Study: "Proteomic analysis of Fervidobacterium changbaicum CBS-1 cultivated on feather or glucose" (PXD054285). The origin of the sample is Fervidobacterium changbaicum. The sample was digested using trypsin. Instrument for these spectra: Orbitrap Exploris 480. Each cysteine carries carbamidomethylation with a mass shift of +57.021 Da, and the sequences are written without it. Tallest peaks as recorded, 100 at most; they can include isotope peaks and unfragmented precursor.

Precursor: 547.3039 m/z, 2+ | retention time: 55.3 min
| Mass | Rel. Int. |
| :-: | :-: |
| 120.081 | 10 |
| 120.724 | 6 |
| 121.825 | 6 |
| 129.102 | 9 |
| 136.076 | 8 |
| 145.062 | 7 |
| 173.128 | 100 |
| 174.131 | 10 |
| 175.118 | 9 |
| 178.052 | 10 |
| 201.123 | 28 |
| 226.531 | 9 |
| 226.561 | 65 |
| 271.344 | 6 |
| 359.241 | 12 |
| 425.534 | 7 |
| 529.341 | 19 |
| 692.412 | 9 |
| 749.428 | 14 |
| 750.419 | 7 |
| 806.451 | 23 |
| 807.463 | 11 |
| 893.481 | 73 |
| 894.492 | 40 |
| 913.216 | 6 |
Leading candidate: SLSGGYGIALR
Est. probability: 99%
PTMs: none | Formula: C48H80N14O15 | Precursor error: +0.4 ppm | Explained intensity: 70% | Bond coverage: 7 of 10 | From protein: Peptidase S8 (CBS1_04230, A0ABX5QSD6) | Position in protein: 549-559 | Taxon: Fervidobacterium changbaicum | Neutral mass: 1092.593 Da
Peaks accounted for:
136.076 imm. Y
145.062 internal-SG
173.128 a2
174.131 a2 M+1
175.118 y1
201.123 b2
359.241 y3
529.341 y5
692.412 y6
749.428 y7
806.451 y8
893.481 y9
894.492 y9 M+1